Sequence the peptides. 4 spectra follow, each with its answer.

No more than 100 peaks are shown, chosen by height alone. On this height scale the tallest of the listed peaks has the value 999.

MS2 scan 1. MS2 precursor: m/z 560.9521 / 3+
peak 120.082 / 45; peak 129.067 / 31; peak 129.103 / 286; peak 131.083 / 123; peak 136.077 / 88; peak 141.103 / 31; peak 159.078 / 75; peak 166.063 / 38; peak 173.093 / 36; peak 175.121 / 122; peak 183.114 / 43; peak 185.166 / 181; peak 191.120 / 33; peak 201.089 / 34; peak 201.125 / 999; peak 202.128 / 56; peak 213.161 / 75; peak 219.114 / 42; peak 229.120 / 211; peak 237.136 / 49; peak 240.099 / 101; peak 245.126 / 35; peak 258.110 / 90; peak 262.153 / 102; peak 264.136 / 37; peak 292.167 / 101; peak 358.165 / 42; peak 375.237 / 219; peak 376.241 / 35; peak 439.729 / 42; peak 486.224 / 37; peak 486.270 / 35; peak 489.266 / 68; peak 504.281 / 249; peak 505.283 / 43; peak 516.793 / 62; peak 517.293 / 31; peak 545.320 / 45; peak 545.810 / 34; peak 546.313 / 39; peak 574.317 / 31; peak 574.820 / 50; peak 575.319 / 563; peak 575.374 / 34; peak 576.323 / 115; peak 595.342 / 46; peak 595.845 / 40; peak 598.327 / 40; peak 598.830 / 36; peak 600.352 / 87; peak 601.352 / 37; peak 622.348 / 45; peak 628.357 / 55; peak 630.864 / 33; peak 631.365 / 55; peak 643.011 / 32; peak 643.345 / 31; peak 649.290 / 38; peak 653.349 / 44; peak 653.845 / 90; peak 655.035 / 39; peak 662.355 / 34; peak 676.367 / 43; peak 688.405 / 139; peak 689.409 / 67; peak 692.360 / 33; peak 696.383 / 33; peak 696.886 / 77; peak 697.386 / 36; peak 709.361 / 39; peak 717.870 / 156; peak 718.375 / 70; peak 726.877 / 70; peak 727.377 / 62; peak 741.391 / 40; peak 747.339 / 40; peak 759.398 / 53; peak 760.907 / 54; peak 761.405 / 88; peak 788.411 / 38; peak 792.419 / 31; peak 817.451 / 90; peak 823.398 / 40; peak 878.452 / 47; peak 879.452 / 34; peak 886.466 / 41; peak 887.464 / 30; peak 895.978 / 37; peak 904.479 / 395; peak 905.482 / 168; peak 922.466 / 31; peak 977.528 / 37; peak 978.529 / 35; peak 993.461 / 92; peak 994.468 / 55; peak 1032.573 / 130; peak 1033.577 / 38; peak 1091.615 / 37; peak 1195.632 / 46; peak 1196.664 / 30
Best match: DLEQYKSEIAELSR [0.99]
Precursor error: -1.3 ppm
Cleavages seen: 12 of 13
Neutral mass: 1679.834 Da
Peak annotations:
m/z 136.077: Imm-Y
m/z 173.093: internal-AE-CO
m/z 175.121: y1
m/z 201.089: internal-AE
m/z 201.125: a2
m/z 202.128: a2 13C
m/z 229.120: b2
m/z 240.099: internal-EQ-H2O
m/z 245.126: y2-NH3
m/z 258.110: internal-EQ
m/z 262.153: y2
m/z 292.167: internal-YK
m/z 358.165: b3
m/z 375.237: y3
m/z 376.241: y3 13C
m/z 486.224: b4
m/z 486.270: y4-H2O
m/z 504.281: y4
m/z 505.283: y4 13C
m/z 516.793: y9++
m/z 517.293: y9++ 13C
m/z 575.319: y5
m/z 576.323: y5 13C
m/z 598.327: y10++
m/z 598.830: y10++ 13C
m/z 649.290: b5
m/z 653.349: y11-H2O++
m/z 653.845: y11-NH3++
m/z 662.355: y11++
m/z 688.405: y6
m/z 689.409: y6 13C
m/z 717.870: y12-H2O++
m/z 718.375: y12-H2O++ 13C
m/z 726.877: y12++
m/z 727.377: y12++ 13C
m/z 817.451: y7
m/z 886.466: y8-H2O
m/z 887.464: y8-H2O 13C
m/z 904.479: y8
m/z 905.482: y8 13C
m/z 993.461: b8
m/z 994.468: b8 13C
m/z 1032.573: y9
m/z 1033.577: y9 13C
m/z 1195.632: y10

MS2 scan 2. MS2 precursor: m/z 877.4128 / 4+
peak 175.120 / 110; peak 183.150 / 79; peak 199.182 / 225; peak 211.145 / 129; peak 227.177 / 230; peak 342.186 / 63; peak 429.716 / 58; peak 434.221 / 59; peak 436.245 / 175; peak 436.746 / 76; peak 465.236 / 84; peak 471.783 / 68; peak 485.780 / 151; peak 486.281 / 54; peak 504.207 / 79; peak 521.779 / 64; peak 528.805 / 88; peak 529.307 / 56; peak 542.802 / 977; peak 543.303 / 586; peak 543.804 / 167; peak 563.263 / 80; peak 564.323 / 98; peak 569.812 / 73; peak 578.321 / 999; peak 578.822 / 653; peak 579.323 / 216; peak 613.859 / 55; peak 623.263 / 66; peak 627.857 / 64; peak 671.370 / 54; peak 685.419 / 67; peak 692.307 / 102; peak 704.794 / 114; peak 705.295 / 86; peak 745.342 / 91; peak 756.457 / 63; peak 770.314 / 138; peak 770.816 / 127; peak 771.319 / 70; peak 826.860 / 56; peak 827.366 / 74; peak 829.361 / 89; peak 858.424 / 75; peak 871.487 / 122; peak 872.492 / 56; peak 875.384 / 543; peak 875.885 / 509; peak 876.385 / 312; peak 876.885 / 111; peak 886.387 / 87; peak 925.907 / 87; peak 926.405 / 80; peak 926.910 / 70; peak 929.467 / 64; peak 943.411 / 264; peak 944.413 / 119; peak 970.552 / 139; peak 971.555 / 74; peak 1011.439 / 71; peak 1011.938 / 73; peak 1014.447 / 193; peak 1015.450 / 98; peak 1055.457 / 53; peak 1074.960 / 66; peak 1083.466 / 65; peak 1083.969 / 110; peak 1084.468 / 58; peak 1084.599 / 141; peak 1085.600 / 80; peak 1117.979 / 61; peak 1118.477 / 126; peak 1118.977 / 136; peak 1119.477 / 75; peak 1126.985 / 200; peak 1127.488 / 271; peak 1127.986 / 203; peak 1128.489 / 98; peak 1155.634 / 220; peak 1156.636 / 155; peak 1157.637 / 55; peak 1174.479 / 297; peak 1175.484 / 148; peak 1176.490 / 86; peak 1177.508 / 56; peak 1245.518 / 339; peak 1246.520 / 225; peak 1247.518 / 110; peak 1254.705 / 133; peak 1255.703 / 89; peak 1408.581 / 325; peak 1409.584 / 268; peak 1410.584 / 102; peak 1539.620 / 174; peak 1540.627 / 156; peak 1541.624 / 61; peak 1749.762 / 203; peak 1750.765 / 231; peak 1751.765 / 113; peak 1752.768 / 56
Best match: LLIAHHADVNAVSGSGNTPLMYAC[Carbamidomethyl]AGGHEEC[Carbamidomethyl]VR [0.99]
Precursor error: -1.9 ppm
Cleavages seen: 25 of 32
Neutral mass: 3505.622 Da
Peak annotations:
m/z 175.120: y1
m/z 183.150: internal-PL-CO
m/z 199.182: a2
m/z 211.145: internal-PL
m/z 227.177: b2
m/z 342.186: internal-PLM
m/z 434.221: y3
m/z 436.245: b8++
m/z 436.746: b8++ 13C
m/z 485.780: b9++
m/z 486.281: b9++ 13C
m/z 542.802: b10++
m/z 543.303: b10++ 13C
m/z 543.804: b10++ 13C2
m/z 563.263: y4
m/z 569.812: b11-NH3++
m/z 578.321: b11++
m/z 578.822: b11++ 13C
m/z 579.323: b11++ 13C2
m/z 623.263: y11++
m/z 627.857: b12++
m/z 671.370: b13++
m/z 685.419: b6
m/z 692.307: y5
m/z 704.794: y12++
m/z 705.295: y12++ 13C
m/z 756.457: b7
m/z 770.314: y13++
m/z 770.816: y13++ 13C
m/z 771.319: y13++ 13C2
m/z 826.860: y14++
m/z 827.366: y14++ 13C
m/z 829.361: y6
m/z 871.487: b8
m/z 872.492: b8 13C
m/z 875.384: y15++
m/z 875.885: y15++ 13C
m/z 876.385: y15++ 13C2
m/z 876.885: y15++ 13C3
m/z 886.387: y7
m/z 925.907: y16++
m/z 926.405: y16++ 13C
m/z 926.910: y16++ 13C2
m/z 943.411: y8
m/z 944.413: y8 13C
m/z 970.552: b9
m/z 971.555: b9 13C
m/z 1011.439: y18++
m/z 1011.938: y18++ 13C
m/z 1014.447: y9
m/z 1015.450: y9 13C
m/z 1074.960: y20-NH3++
m/z 1083.466: y20++
m/z 1083.969: y20++ 13C
m/z 1084.468: y20++ 13C2
m/z 1084.599: b10
m/z 1085.600: b10 13C
m/z 1117.979: y21-H2O++
m/z 1118.477: y21-NH3++
m/z 1118.977: y21-NH3++ 13C
m/z 1119.477: y21-NH3++ 13C2
m/z 1126.985: y21++
m/z 1127.488: y21++ 13C
m/z 1127.986: y21++ 13C2
m/z 1128.489: y21++ 13C3
m/z 1155.634: b11
m/z 1156.636: b11 13C
m/z 1157.637: b11 13C2
m/z 1174.479: y10
m/z 1175.484: y10 13C
m/z 1176.490: y10 13C2
m/z 1245.518: y11
m/z 1246.520: y11 13C
m/z 1247.518: y11 13C2
m/z 1254.705: b12
m/z 1255.703: b12 13C
m/z 1408.581: y12
m/z 1409.584: y12 13C
m/z 1410.584: y12 13C2
m/z 1539.620: y13
m/z 1540.627: y13 13C
m/z 1541.624: y13 13C2
m/z 1749.762: y15
m/z 1750.765: y15 13C
m/z 1751.765: y15 13C2
m/z 1752.768: y15 13C3

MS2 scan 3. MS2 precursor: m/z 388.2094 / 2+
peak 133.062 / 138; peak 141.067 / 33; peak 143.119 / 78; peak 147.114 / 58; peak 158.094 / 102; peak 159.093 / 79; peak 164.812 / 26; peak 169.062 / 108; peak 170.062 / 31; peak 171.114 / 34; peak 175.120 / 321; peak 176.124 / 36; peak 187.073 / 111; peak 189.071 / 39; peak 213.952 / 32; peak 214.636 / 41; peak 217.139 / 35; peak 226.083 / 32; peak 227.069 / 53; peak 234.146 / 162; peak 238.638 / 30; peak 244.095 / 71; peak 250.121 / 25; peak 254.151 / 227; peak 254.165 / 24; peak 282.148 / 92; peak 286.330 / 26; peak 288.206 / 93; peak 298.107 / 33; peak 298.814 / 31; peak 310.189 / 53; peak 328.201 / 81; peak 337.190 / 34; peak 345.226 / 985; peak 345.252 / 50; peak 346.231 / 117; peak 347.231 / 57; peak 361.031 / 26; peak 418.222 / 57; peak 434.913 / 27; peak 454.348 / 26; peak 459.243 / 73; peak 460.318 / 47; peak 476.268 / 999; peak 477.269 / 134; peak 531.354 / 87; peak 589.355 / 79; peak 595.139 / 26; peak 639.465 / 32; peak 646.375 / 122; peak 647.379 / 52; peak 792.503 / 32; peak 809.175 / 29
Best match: EGIMGLR [0.99]
Precursor error: -2.0 ppm
Cleavages seen: 6 of 6
Neutral mass: 774.404 Da
Peak annotations:
m/z 143.119: internal-GI-CO
m/z 158.094: y1-NH3
m/z 169.062: b2-H2O
m/z 171.114: internal-GI
m/z 175.120: y1
m/z 176.124: y1 13C
m/z 187.073: b2
m/z 189.071: internal-MG
m/z 238.638: y4++
m/z 282.148: b3-H2O
m/z 288.206: y2
m/z 328.201: y3-NH3
m/z 345.226: y3
m/z 346.231: y3 13C
m/z 347.231: y3 13C2
m/z 459.243: y4-NH3
m/z 476.268: y4
m/z 477.269: y4 13C
m/z 589.355: y5
m/z 646.375: y6
m/z 647.379: y6 13C

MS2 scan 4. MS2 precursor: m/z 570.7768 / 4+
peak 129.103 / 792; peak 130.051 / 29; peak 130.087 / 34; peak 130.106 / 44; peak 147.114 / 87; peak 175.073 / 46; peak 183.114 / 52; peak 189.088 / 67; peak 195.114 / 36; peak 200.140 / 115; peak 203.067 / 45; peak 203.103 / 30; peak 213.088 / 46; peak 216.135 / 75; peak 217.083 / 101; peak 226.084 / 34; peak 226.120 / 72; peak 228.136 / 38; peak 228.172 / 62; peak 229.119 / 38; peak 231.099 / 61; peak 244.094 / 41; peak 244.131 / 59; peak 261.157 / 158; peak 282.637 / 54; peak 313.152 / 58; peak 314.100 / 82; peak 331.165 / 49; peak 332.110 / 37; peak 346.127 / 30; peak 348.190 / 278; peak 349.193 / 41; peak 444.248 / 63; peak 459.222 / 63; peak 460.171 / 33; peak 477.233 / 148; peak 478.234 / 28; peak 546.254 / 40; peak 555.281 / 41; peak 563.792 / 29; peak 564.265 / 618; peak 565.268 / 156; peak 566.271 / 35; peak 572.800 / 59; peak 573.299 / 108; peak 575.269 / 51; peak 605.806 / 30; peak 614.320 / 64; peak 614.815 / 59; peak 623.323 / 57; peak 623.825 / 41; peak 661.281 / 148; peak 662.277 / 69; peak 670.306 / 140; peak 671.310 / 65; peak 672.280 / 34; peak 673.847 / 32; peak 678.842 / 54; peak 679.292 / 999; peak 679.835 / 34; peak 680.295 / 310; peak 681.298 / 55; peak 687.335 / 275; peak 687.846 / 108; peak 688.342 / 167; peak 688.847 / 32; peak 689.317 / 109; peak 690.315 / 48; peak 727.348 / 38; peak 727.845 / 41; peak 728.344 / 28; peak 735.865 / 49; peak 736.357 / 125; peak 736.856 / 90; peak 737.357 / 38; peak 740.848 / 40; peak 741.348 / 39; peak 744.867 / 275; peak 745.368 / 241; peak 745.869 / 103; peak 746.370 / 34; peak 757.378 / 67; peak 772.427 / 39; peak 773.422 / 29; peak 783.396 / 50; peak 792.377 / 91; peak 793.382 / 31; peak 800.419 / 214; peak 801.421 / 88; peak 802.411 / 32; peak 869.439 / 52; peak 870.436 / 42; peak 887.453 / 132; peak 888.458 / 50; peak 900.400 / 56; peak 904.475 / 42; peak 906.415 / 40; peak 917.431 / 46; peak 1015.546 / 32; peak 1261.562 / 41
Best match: KVSEENISKETENIDSESNK [0.99]
Precursor error: +0.7 ppm
Cleavages seen: 16 of 19
Neutral mass: 2279.078 Da
Peak annotations:
m/z 129.103: y1-H2O
m/z 130.087: y1-NH3
m/z 130.106: y1-H2O 13C
m/z 147.114: y1
m/z 175.073: internal-DS-CO
m/z 189.088: internal-SE-CO
m/z 200.140: internal-NI-CO
m/z 203.067: internal-DS
m/z 203.103: internal-ET-CO
m/z 213.088: internal-ET-H2O
m/z 216.135: internal-SK
m/z 217.083: internal-SE
m/z 226.084: internal-EN-H2O
m/z 228.136: internal-NI
m/z 228.172: b2
m/z 229.119: internal-ID
m/z 231.099: internal-ET
m/z 244.094: internal-EN
m/z 244.131: y2-NH3
m/z 261.157: y2
m/z 282.637: y5++
m/z 314.100: internal-DSE-H2O
m/z 331.165: y3-NH3
m/z 332.110: internal-DSE
m/z 346.127: internal-SEE
m/z 348.190: y3
m/z 349.193: y3 13C
m/z 444.248: b4
m/z 459.222: y4-H2O
m/z 460.171: internal-SEEN
m/z 477.233: y4
m/z 478.234: y4 13C
m/z 546.254: y5-H2O
m/z 555.281: b5-H2O
m/z 563.792: b10-H2O++
m/z 564.265: y5
m/z 565.268: y5 13C
m/z 566.271: y5 13C2
m/z 572.800: b10++
m/z 614.320: b11-H2O++
m/z 623.323: b11++
m/z 623.825: b11++ 13C
m/z 661.281: y6-H2O
m/z 670.306: b6-NH3
m/z 671.310: b6-NH3 13C
m/z 678.842: b12-H2O++
m/z 679.292: y6
m/z 680.295: y6 13C
m/z 681.298: y6 13C2
m/z 687.335: b6
m/z 687.846: b12++
m/z 688.342: b12++ 13C
m/z 688.847: b12++ 13C2
m/z 735.865: b13-H2O++
m/z 736.357: b13-NH3++
m/z 736.856: b13-NH3++ 13C
m/z 737.357: b13-NH3++ 13C2
m/z 740.848: y13++
m/z 741.348: y13++ 13C
m/z 744.867: b13++
m/z 745.368: b13++ 13C
m/z 745.869: b13++ 13C2
m/z 746.370: b13++ 13C3
m/z 772.427: a7
m/z 783.396: b7-NH3
m/z 792.377: y7
m/z 793.382: y7 13C
m/z 800.419: b7
m/z 801.421: b7 13C
m/z 869.439: b8-H2O
m/z 870.436: b8-H2O 13C
m/z 887.453: b8
m/z 888.458: b8 13C
m/z 906.415: y8
m/z 1015.546: b9

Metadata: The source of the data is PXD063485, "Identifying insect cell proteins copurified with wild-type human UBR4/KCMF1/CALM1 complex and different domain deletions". The sample derives from Trichoplusia ni. Human UBR4/KCMF1/CALM1 E4 ubiquitin ligase complexes (wild type and deletions of the KCMF1 ZZ-DZB domain, the UBR4 BS2 domain or the UBR4 UBL domain) were purified from insect cells. LC-MS identified insect proteins that copurify with the complexes, looking for proteins lost on domain deletion. Digests with three proteases were used to map the native N-termini of the copurified proteins. Each run is a combined search result covering several complex variants. Conditions of this sample: strain: High Five cells; material: purified recombinant human UBR4/KCMF1/CALM1 complex with copurified insect proteins; extract: HisTrap affinity and size-exclusion purification. Proteolysis: trypsin. Which instrument and fragmentation? Orbitrap Exploris 480 and HCD.